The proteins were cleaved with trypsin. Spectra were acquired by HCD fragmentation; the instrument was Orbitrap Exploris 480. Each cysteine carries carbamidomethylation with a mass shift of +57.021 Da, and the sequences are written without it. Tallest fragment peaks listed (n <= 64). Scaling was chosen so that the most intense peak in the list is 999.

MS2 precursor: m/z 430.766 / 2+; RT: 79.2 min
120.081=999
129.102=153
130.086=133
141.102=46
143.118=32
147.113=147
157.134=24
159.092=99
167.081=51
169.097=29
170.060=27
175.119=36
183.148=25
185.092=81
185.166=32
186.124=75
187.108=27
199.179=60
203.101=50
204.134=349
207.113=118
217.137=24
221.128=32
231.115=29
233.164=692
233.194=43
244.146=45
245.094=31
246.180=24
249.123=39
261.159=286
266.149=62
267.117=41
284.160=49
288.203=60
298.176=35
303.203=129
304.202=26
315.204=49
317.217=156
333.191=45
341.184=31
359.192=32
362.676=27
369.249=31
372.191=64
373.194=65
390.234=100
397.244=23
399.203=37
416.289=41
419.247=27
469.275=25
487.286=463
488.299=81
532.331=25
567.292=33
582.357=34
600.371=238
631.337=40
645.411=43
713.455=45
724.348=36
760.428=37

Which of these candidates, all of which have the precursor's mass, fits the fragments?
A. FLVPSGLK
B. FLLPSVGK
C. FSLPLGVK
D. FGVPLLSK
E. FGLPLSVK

FLLPSVGK, choice B. Matched ions (b and y): 5 for A, 9 for B, 5 for C, 2 for D and 3 for E.

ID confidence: 0.99
Peak labels:
ion	m/z
immonium F	120.081
y1-18	129.102
y1-17	130.086
y1	147.113
PS-18 internal	167.081
PS internal	185.092
y2-18	186.124
y2-17	187.108
y2	204.134
a2	233.164
y5^2+	244.146
b2	261.159
PSV-18 internal	266.149
PSV internal	284.160
LPS internal	298.176
y3	303.203
PSVG internal	341.184
y4	390.234
LPSV internal	397.244
y5-18	469.275
y5	487.286
y6-18	582.357
y6	600.371
y7	713.455